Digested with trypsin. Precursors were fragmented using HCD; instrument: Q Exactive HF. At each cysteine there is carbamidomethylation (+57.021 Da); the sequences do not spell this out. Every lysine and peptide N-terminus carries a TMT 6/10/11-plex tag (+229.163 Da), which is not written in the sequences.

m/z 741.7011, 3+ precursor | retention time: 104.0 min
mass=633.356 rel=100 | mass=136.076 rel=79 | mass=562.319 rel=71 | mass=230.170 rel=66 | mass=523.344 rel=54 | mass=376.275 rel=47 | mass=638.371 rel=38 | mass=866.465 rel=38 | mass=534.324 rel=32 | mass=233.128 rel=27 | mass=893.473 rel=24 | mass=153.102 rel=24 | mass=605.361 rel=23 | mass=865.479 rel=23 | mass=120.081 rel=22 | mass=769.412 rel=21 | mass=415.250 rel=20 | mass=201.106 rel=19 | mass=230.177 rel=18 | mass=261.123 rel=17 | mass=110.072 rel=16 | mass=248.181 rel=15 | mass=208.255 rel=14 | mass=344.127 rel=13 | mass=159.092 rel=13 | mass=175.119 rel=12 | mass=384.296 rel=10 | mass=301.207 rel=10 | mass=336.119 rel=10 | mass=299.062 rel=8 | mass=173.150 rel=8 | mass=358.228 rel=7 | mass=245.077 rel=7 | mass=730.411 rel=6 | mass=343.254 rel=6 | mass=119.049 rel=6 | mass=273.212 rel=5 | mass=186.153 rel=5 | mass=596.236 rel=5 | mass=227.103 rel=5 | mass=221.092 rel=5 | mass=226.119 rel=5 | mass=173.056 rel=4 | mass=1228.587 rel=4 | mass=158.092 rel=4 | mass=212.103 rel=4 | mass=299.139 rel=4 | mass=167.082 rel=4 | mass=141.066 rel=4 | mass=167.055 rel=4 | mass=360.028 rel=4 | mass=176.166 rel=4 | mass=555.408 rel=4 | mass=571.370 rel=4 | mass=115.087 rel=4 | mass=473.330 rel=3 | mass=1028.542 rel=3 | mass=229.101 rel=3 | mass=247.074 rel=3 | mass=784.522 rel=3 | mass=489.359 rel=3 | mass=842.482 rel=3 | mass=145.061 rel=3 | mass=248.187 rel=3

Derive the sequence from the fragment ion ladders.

The precursor ion at m/z 741.7011 carries charge 3+, so its neutral mass is 2222.081 Da.

Series: y; read from: C-terminus; start: water plus a proton (19.018):
y1 376.275: +357.257 = K(+229.16)
y2 523.344: +147.069 = F
y3 638.371: +115.027 = D
y4 769.412: +131.041 = M
y5 866.465: +97.053 = P
From the last y ion to the intact peptide (MH+): 1356.62 = residues left unassigned

Here is the b series, read from the N-terminus and starting from a proton (1.007):
b1 301.207: +300.200 = A with the terminal +229.16
b2 358.228: +57.021 = G
b3 415.250: +57.022 = G
b4 562.319: +147.069 = F
b5 633.356: +71.037 = A
b6 730.411: +97.055 = P
b7 893.473: +163.062 = Y
b? 1228.587: +335.114 = residues left unassigned

From b 1228.587, y 866.465 and the neutral mass: 129.04 = E

Combined: AGGFAPY{335.114}EPMDFK. These steps give only the mass of each gap.

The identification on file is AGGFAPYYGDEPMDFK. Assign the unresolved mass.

335.114 = YGD (calculated 335.112)
The whole peptide comes to 2222.076 Da, against 2222.081 measured.

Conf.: 99%
Peak labels:
- 633.356: b5
- 136.076: imm. Y
- 562.319: b4
- 230.170: cleaved tag
- 523.344: y2
- 376.275: y1
- 638.371: y3
- 866.465: y5
- 534.324: a4
- 233.128: internal PY-CO
- 893.473: b7
- 605.361: a5
- 865.479: a7
- 120.081: imm. F
- 769.412: y4
- 415.250: b3
- 201.106: internal PM-CO
- 261.123: internal PY
- 344.127: internal PMD
- 301.207: b1
- 336.119: internal YGD
- 358.228: b2
- 245.077: internal DE
- 730.411: b6
- 273.212: a1
- 596.236: internal PYYGD
- 227.103: internal EP
- 221.092: internal YG
- 173.056: internal GD
- 1228.587: b10
- 229.101: internal PM
- 247.074: internal MD
- 145.061: internal GD-CO